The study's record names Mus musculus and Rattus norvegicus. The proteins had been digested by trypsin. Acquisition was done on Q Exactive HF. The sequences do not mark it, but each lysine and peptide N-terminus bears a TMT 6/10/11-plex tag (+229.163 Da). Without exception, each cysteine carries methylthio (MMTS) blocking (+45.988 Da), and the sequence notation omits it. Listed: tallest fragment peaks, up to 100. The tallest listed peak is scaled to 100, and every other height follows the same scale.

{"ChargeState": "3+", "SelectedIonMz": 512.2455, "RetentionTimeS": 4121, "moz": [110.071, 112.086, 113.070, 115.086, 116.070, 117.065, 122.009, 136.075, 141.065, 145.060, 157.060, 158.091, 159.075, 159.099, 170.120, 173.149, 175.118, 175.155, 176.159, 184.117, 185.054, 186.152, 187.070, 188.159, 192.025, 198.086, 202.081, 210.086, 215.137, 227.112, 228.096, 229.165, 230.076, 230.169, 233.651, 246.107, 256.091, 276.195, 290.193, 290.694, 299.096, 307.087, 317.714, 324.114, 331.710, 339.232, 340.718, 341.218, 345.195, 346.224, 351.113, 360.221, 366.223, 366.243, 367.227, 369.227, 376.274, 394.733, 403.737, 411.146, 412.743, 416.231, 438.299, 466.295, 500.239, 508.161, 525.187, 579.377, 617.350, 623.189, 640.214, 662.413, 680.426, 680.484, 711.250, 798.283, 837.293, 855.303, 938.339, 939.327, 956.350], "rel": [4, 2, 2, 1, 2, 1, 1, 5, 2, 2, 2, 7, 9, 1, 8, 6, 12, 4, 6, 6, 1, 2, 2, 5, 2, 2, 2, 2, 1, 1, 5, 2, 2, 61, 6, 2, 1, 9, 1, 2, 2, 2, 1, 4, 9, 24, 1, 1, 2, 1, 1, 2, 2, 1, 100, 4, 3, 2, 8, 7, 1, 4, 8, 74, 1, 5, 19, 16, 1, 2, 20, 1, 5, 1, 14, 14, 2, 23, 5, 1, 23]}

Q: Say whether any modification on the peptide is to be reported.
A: None to report.

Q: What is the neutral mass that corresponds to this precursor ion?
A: 1533.715 Da = 3 × (m/z − 1.00728).

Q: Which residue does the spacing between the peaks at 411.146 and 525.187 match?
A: It works out to 114.041, which fits asparagine (N) (residue mass 114.043).

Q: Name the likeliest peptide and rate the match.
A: HVLTGSADNSCR
Estimated confidence: 99%

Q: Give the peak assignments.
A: {"175.118": "y1 +R", "324.114": "y2 +C", "411.146": "y3 +S", "525.187": "y4 +N", "640.214": "y5 +D", "711.250": "y6 +A", "798.283": "y7 +S", "855.303": "y8 +G", "956.350": "y9 +T", "367.227": "b1 +H", "184.117": "b1++", "466.295": "b2 +V", "233.651": "b2++", "579.377": "b3 +L", "290.193": "b3++", "680.426": "b4 +T", "340.718": "b4++", "369.227": "b5++ +G", "412.743": "b6++ +S", "158.091": "y1-NH3", "307.087": "y2-NH3", "508.161": "y4-NH3", "623.189": "y5-NH3", "837.293": "y8-H2O", "938.339": "y9-H2O", "939.327": "y9-NH3", "662.413": "b4-H2O", "331.710": "b4-H2O++", "360.221": "b5-H2O++", "403.737": "b6-H2O++", "339.232": "a1", "438.299": "a2", "117.065": "int GS-CO", "141.065": "int TG-H2O", "145.060": "int GS", "159.075": "int TG", "187.070": "int AD", "202.081": "int NS", "215.137": "int LT", "228.096": "int TGS-H2O", "230.076": "int DN", "246.107": "int TGS", "110.071": "imm H", "112.086": "imm R-NH3", "230.169": "whole tag"}

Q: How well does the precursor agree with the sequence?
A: Calc. m/z 512.2483, error -5.5 ppm.

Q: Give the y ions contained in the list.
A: y1, y2, y3, y4, y5, y6, y7, y8 and y9.